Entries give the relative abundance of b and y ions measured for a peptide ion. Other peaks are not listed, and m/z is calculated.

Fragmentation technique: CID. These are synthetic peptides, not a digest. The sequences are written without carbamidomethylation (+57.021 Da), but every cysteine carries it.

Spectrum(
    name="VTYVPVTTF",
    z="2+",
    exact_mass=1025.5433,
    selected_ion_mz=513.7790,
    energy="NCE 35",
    msms={166.086: (8, "y1"), 201.123: (3, "b2"), 267.134: (6, "y2"), 364.187: (5, "b3"), 368.182: (7, "y3"), 463.255: (57, "b4"), 467.250: (2, "y4"), 560.308: (1, "b5"), 564.303: (100, "y5"), 659.376: (12, "b6"), 663.371: (1, "y6"), 760.424: (7, "b7"), 826.435: (3, "y7"), 861.472: (18, "b8"), 927.482: (1, "y8")}
)

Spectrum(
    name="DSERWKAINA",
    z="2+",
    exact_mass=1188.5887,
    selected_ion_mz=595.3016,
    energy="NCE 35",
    msms={203.066: (1, "b2"), 204.098: (16, "y2"), 317.182: (8, "y3"), 332.109: (1, "b3"), 388.219: (6, "y4"), 401.696: (3, "b6²⁺"), 429.751: (15, "y7²⁺"), 437.214: (10, "b7²⁺"), 488.210: (14, "b4"), 493.756: (54, "b8²⁺"), 494.272: (54, "y8²⁺"), 516.314: (7, "y5"), 537.788: (100, "y9²⁺"), 550.778: (26, "b9²⁺"), 674.289: (16, "b5"), 702.393: (5, "y6"), 802.384: (55, "b6"), 858.494: (4, "y7"), 873.421: (27, "b7"), 986.505: (56, "b8"), 987.537: (22, "y8"), 1100.548: (1, "b9")}
)

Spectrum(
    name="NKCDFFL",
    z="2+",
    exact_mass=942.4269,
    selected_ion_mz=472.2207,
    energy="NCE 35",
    msms={243.145: (7, "b2"), 279.170: (48, "y2"), 333.139: (3, "b5²⁺"), 403.176: (2, "b3"), 406.673: (59, "b6²⁺"), 415.199: (2, "y6²⁺"), 426.239: (5, "y3"), 518.203: (7, "b4"), 541.266: (1, "y4"), 665.271: (61, "b5"), 701.296: (17, "y5"), 812.340: (100, "b6"), 829.391: (3, "y6")}
)